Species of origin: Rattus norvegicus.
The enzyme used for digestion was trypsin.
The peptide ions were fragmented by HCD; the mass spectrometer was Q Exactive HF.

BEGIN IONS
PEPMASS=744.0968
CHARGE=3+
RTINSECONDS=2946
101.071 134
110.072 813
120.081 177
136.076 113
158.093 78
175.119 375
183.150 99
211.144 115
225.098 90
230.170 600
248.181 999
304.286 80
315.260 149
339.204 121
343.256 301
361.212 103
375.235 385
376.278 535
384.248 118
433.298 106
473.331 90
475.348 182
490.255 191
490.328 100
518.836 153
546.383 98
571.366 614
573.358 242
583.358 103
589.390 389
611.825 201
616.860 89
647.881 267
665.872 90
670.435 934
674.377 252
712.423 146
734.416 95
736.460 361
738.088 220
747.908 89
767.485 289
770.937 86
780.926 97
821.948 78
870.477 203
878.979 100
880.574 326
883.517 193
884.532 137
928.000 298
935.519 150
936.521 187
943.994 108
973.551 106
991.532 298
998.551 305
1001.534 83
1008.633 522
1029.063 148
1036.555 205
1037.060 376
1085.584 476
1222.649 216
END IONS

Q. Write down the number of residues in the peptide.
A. 15 residues in total.

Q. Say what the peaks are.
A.
376.278  y1+
475.348  y2+
589.390  y3+
736.460  y4+
883.517  y5+
998.551  y6+
1085.584  y7+
1222.649  y8+
611.825  y8++
780.926  y11++
343.256  b1+
571.366  b3+
670.435  b4+
767.485  b5+
880.574  b6+
1008.633  b7+
573.358  b8++
616.860  b9++
674.377  b10++
747.908  b11++
928.000  b14++
821.948  y12-NH3++
878.979  y13-H2O++
935.519  y14-H2O++
665.872  b10-NH3++
315.260  a1+
738.088  prec-H2O+++
183.150  int(PL-CO)
211.144  int(PL)
225.098  int(HS)
339.204  int(PLQ)
101.071  immonium Q
110.072  immonium H
120.081  immonium F
230.170  whole tag

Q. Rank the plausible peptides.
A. (+229.16)-ILDVPLQHSDFFNVK(+229.16)
Posterior probability: 99%